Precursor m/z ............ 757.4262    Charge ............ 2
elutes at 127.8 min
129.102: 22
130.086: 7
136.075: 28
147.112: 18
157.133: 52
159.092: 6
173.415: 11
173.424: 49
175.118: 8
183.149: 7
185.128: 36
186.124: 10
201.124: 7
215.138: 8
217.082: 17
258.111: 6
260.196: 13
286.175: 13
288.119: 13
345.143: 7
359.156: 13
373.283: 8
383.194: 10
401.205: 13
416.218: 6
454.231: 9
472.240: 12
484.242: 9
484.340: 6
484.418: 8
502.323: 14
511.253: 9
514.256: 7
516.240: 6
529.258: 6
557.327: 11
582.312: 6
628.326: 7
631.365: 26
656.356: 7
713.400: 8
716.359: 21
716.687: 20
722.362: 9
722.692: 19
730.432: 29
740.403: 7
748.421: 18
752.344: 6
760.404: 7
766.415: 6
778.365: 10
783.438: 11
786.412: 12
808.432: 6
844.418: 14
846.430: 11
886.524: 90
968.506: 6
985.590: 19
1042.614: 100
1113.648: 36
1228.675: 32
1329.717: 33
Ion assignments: 129.102 (y(1)-H2O); 130.086 (y(1)-NH3); 147.112 (y(1)); 157.133 (a(2)); 185.128 (b(2)); 215.138 (internal LT); 217.082 (internal TD); 260.196 (y(2)); 286.175 (b(3)); 288.119 (internal TDA); 373.283 (y(3)); 383.194 (b(4)-H2O); 401.205 (b(4)); 454.231 (b(5)-H2O); 472.240 (b(5)); 502.323 (y(4)); 511.253 (b(6)-H2O); 529.258 (b(6)); 557.327 (y(10)++); 628.326 (b(7)); 631.365 (y(5)); 656.356 (y(12)-H2O++); 713.400 (y(6)-NH3); 730.432 (y(6)); 748.421 (prec-H2O++); 766.415 (b(8)-H2O); 886.524 (y(7)); 985.590 (y(8)); 1042.614 (y(9)); 1113.648 (y(10)); 1228.675 (y(11)); 1329.717 (y(12))
Proposed peptide: ALTDAGVK(+27.99)VEELLK
ID confidence: 90%
PTMs: formylation on K8 | Cleavages seen: 12 of 13 | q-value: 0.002 | Taxon: [Clostridium] asparagiforme | Neutral mass: 1512.838 Da

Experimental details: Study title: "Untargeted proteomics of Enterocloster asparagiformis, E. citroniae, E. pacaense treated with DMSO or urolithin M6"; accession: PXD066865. The proteins underwent trypsin digestion. For these measurements the instrument was Orbitrap Fusion.